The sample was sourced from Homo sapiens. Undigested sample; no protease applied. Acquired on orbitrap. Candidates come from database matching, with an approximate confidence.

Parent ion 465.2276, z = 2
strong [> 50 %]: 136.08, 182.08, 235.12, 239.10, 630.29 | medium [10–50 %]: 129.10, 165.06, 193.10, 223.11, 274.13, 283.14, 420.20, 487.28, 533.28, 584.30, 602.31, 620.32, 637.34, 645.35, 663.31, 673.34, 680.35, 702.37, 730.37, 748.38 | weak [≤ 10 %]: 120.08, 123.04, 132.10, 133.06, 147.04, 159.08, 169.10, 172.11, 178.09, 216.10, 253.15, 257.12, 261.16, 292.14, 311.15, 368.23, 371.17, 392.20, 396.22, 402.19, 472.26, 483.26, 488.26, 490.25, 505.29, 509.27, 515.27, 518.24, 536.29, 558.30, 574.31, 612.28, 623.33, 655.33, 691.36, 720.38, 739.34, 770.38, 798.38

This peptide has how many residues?
The peptide has 9 residues.

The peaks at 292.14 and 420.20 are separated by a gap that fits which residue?
With a residue mass of 128.06, glutamine (Q) matches the gap of 128.06.

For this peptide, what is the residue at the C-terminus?
Tyrosine, written Y.

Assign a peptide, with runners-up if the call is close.
HPGQISAGY (prob. 0.99)

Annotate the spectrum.
182.08: y1+ | 239.10: y2+ | 235.12: b2+ | 292.14: b3+ | 420.20: b4+ | 533.28: b5+ | 620.32: b6+ | 691.36: b7+ | 748.38: b8+ | 274.13: b3-H2O+ | 402.19: b4-H2O+ | 515.27: b5-H2O+ | 602.31: b6-H2O+ | 673.34: b7-H2O+ | 730.37: b8-H2O+ | 392.20: a4+ | 505.29: a5+ | 720.38: a8+ | 159.08: int SA | 216.10: int SAG | 283.14: int PGQ | 396.22: int PGQI | 483.26: int PGQIS | 136.08: immonium Y

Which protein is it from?
Elongation factor 1-alpha 1 (EEF1A1, P68104), residues 349 to 357 (not unique: other genes encoding it, 2).

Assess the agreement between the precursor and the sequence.
Calc. m/z 465.2274, error +0.4 ppm.

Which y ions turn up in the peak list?
y1 and y2.